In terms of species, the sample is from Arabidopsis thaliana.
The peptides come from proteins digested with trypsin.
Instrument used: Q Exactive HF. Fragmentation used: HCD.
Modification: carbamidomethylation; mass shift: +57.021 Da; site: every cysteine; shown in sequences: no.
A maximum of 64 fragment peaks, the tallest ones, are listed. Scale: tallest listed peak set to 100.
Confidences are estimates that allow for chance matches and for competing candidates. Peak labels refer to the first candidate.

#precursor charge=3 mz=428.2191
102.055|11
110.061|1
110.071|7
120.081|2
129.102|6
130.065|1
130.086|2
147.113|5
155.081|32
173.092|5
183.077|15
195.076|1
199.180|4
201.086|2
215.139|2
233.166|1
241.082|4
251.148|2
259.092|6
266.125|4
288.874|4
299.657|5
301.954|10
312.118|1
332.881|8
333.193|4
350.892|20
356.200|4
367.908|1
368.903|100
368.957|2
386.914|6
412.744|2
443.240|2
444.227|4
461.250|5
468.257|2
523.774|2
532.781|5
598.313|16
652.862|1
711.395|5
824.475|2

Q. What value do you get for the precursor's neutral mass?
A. Neutral mass: 1281.635 Da; formula: (m/z − 1.00728) × 3.

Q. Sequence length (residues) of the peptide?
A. It contains 10 residues.

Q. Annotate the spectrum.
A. y1 +K 147.113, y2 +W 333.193, y3 +Q 461.250, y4 +H 598.313, y4^2+ 299.657, y5 +I 711.395, y5^2+ 356.200, y6 +I 824.475, y6^2+ 412.744, b2 +EA 201.086, y1-H2O 129.102, y1-NH3 130.086, y3-H2O 443.240, y3-NH3 444.227, y7-H2O^2+ 468.257, y8-H2O^2+ 532.781, b2-H2O 183.077, b3-H2O 312.118, a1 102.055, a2 173.092, H immonium 110.071

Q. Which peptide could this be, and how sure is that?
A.
#1 EAEEIIHQWK: very strong, 99%

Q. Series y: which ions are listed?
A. y1, y2, y3, y4, y5 and y6.

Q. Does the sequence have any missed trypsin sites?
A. Missed sites: 0.

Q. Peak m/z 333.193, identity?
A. The signal at m/z 333.193 corresponds to y2, namely the last 2 residues (WK), charge 1+.